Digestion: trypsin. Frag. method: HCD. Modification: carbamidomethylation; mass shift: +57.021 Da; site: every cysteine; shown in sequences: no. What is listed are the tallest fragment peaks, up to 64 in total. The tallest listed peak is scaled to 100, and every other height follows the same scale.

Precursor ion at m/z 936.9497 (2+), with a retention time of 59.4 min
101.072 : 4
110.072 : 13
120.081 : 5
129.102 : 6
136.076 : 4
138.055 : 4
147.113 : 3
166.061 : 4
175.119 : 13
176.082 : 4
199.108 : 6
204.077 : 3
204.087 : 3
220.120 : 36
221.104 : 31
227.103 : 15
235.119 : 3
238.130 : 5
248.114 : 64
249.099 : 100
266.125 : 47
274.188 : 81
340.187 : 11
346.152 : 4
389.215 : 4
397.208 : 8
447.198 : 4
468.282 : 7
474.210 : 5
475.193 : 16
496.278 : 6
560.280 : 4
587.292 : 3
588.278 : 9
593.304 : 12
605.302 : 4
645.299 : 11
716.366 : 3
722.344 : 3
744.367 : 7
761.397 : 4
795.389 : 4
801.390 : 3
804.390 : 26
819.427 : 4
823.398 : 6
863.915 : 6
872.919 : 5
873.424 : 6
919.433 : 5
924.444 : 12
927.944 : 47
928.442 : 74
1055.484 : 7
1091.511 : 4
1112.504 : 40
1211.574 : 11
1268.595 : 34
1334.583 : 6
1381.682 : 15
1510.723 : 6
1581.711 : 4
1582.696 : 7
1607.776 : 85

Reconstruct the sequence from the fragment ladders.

The precursor ion (m/z 936.9497, charge 2+) has a neutral mass of 1871.885 Da.

Series: y; read from: C-terminus; start: water plus a proton (19.018):
y1 175.119: +156.101 = R
y2 274.188: +99.069 = V
y3 389.215: +115.027 = D
y5 593.304: +204.089 = possibly F + G (order not shown)
y6 722.344: +129.040 = E
y7 823.398: +101.054 = T
y8 924.444: +101.046 = T
y9 1055.484: +131.040 = M
y10 1112.504: +57.020 = G
y11 1211.574: +99.070 = V
y12 1268.595: +57.021 = G
y13 1381.682: +113.087 = L/I
y14 1510.723: +129.041 = E
y15 1607.776: +97.053 = P
Delta (MH+ - last y): 265.12 = possibly H + Q (order not shown)

The b-ion series, read from the N-terminus, with a start of 1.007 (one proton):
b2 266.125: +265.118 = possibly H + Q (order not shown)
b 605.302: +339.177 = a gap, left open
b 761.397: +156.095 = possibly R, or G + V (order not shown)

The steps fix [265.118]PELGVGMTTE[204.089]DVR, where a mass stands for residues that they leave open. Mass does not tell L from I, so L stands for either.

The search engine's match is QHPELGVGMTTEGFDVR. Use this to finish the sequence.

- QH: calculated 265.117, observed 265.118
- GF: calculated 204.090, observed 204.089
Its calculated mass is 1871.884 Da, and the precursor gives 1871.885.

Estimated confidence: near certain
Annotation:
- 101.072: a1+
- 110.072: H immonium
- 120.081: F immonium
- 175.119: y1+
- 199.108: internal-PE-CO
- 227.103: internal-PE
- 235.119: internal-HP
- 238.130: a2+
- 248.114: b2-H2O+
- 249.099: b2-NH3+
- 266.125: b2+
- 274.188: y2+
- 340.187: internal-PEL
- 346.152: b3-NH3+
- 389.215: y3+
- 397.208: internal-PELG
- 474.210: b4-H2O+
- 475.193: b4-NH3+
- 496.278: internal-PELGV
- 587.292: b5-H2O+
- 588.278: b5-NH3+
- 593.304: y5+
- 605.302: b5+
- 645.299: b6-NH3+
- 722.344: y6+
- 744.367: b7-NH3+
- 761.397: b7+
- 795.389: y15-H2O++
- 801.390: b8-NH3+
- 804.390: y15++
- 823.398: y7+
- 863.915: y16-H2O++
- 872.919: y16++
- 873.424: y16++ iso1
- 924.444: y8+
- 927.944: prec-H2O++
- 928.442: prec-NH3++
- 1055.484: y9+
- 1112.504: y10+
- 1211.574: y11+
- 1268.595: y12+
- 1381.682: y13+
- 1510.723: y14+
- 1581.711: b15-H2O+
- 1582.696: b15-NH3+
- 1607.776: y15+